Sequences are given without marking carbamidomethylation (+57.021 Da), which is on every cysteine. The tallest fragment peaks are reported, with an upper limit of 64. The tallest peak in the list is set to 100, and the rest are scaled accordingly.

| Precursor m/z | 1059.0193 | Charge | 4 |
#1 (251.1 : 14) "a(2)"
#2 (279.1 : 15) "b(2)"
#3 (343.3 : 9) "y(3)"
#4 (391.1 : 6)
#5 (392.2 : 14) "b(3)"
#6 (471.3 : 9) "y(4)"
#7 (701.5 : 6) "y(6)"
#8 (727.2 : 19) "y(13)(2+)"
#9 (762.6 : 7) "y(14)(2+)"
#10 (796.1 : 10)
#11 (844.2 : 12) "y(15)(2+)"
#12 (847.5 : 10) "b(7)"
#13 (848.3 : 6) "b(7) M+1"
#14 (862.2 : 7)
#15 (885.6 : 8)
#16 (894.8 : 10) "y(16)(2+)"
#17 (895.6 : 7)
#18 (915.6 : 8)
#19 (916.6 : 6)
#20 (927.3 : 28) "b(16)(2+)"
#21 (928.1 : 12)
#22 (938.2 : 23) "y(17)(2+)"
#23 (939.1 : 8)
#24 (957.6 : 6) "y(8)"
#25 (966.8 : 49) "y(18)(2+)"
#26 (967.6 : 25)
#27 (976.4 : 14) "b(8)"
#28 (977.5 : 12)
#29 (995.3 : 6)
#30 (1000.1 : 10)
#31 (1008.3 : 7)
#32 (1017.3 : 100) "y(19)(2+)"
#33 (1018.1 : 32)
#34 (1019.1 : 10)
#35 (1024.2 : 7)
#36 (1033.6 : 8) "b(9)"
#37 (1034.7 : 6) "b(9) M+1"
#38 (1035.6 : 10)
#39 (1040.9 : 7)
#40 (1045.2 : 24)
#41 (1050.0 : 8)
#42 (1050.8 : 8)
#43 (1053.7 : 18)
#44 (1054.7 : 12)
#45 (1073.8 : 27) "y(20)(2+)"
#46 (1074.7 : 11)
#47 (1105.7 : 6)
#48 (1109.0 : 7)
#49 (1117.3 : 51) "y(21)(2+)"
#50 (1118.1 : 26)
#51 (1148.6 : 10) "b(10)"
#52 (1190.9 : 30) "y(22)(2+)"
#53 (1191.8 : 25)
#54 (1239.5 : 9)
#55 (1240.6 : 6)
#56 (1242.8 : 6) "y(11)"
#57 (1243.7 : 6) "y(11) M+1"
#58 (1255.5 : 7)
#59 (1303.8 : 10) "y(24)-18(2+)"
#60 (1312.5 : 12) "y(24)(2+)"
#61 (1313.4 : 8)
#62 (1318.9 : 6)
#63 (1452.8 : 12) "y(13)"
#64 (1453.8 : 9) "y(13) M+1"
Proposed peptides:
#1 MFILDKVEGDTCSLN[Deamidated]EFSITGSTYAPIGEVQKDDKPVK | possible, 60%
#2 MFILDKVEGDTCSLNEFSITGSTYAPIGEVQKDDKPVK at M+1 | unlikely, 10%
#3 MFILDKVEGDTCSLNEFSITGSTYAPIGEVQ[Deamidated]KDDKPVK | unlikely, 10%

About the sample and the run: Sampled organism(s): Mus musculus. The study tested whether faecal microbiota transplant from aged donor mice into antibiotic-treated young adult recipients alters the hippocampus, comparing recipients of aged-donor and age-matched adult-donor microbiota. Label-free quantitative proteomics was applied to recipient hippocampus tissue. Proteolysis: trypsin. For these measurements the instrument was Orbitrap Fusion ETD and fragmentation was done by HCD. Low-resolution MS/MS; allow 0.5 m/z on fragment masses.